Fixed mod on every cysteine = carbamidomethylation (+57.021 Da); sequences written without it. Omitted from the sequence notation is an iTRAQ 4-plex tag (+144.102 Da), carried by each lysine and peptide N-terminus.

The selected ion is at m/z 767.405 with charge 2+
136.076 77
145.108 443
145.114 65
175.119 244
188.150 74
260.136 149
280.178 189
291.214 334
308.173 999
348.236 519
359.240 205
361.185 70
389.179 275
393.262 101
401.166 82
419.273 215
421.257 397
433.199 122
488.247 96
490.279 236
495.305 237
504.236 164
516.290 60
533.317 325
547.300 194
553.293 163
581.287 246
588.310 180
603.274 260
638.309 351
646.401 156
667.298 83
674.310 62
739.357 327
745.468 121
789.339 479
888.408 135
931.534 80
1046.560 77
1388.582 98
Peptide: N[+0.9840]EVDADVINAGK (prob. 99%)
Calculated monoisotopic mass: 1532.7926 Da
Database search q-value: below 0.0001
Observed mass: 1532.795 Da
Peak assignments: 145.108 (tag ion) | 260.136 (b1) | 291.214 (y1) | 348.236 (y2) | 361.185 (a2) | 389.179 (b2) | 401.166 (int(VDAD)) | 419.273 (y3) | 488.247 (b3) | 516.290 (y4-NH3) | 533.317 (y4) | 603.274 (b4) | 646.401 (y5) | 674.310 (b5) | 745.468 (y6) | 789.339 (b6) | 888.408 (b7) | 931.534 (y8) | 1046.560 (y9)

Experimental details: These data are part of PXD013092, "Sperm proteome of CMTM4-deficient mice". The material is from Mus musculus. Conditions of this sample: material: sperm; itraq mix: Cmtm4 knockout and wild type. Digestion enzyme: trypsin. These spectra were measured on Q Exactive.